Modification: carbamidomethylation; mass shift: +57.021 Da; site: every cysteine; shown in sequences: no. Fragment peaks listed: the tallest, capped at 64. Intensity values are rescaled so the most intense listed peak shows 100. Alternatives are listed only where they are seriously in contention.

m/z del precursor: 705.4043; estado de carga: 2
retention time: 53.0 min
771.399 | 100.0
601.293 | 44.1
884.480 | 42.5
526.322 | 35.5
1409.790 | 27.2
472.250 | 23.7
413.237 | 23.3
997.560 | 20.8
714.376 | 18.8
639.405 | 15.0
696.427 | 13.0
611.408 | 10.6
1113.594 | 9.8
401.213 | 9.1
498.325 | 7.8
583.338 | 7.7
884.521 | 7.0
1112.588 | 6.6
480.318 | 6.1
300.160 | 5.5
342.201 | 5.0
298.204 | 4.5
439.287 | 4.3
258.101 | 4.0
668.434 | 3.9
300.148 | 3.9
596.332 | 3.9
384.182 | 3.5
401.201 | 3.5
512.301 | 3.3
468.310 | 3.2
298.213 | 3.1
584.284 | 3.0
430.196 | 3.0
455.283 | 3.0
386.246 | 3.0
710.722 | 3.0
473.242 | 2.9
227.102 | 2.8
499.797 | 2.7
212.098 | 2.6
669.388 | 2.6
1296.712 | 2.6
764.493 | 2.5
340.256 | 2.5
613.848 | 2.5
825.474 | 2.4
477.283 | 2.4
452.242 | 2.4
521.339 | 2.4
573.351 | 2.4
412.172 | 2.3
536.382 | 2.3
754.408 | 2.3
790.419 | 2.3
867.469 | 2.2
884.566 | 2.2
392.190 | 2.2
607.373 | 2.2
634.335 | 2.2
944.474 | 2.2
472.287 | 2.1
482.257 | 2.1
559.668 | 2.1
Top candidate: LALDLLGIEAPER 99%
Modifications: none; Matched intensity: 75%; Bonds covered: 9 of 12; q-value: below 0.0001; Termini: one end was not made by the enzyme; Residues whose order the peaks leave open: A2-L3, P11-R13
Interpreted peaks:
771.399 | 100.0 <y7>
601.293 | 44.1 <y5>
884.480 | 42.5 <y8>
526.322 | 35.5 <b5>
1409.790 | 27.2 <precursor>
472.250 | 23.7 <y4>
413.237 | 23.3 <b4>
997.560 | 20.8 <y9>
714.376 | 18.8 <y6>
639.405 | 15.0 <b6>
696.427 | 13.0 <b7>
611.408 | 10.6 <a6>
1113.594 | 9.8 <?>
401.213 | 9.1 <y3>
498.325 | 7.8 <a5>
583.338 | 7.7 <?>
884.521 | 7.0 <?>
1112.588 | 6.6 <y10>
480.318 | 6.1 <?>
300.160 | 5.5 <?>
342.201 | 5.0 <int(LDL)>
298.204 | 4.5 <?>
439.287 | 4.3 <?>
258.101 | 4.0 <?>
668.434 | 3.9 <a7>
300.148 | 3.9 <?>
596.332 | 3.9 <?>
384.182 | 3.5 <y3-NH3>
401.201 | 3.5 <?>
512.301 | 3.3 <?>
468.310 | 3.2 <?>
298.213 | 3.1 <b3>
584.284 | 3.0 <?>
430.196 | 3.0 <?>
455.283 | 3.0 <int(LDLL)>
386.246 | 3.0 <?>
710.722 | 3.0 <?>
473.242 | 2.9 <?>
227.102 | 2.8 <int(PE)>
499.797 | 2.7 <?>
212.098 | 2.6 <?>
669.388 | 2.6 <?>
1296.712 | 2.6 <y12>
764.493 | 2.5 <?>
340.256 | 2.5 <?>
613.848 | 2.5 <?>
825.474 | 2.4 <?>
477.283 | 2.4 <?>
452.242 | 2.4 <?>
521.339 | 2.4 <?>
573.351 | 2.4 <?>
412.172 | 2.3 <?>
536.382 | 2.3 <?>
754.408 | 2.3 <?>
790.419 | 2.3 <?>
867.469 | 2.2 <?>
884.566 | 2.2 <?>
392.190 | 2.2 <?>
607.373 | 2.2 <?>
634.335 | 2.2 <?>
944.474 | 2.2 <?>
472.287 | 2.1 <?>
482.257 | 2.1 <?>
559.668 | 2.1 <?>

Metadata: The analysed material came from Caulobacter vibrioides NA1000. The proteins were cleaved with trypsin. Mass spectrometer used: timsTOF Pro.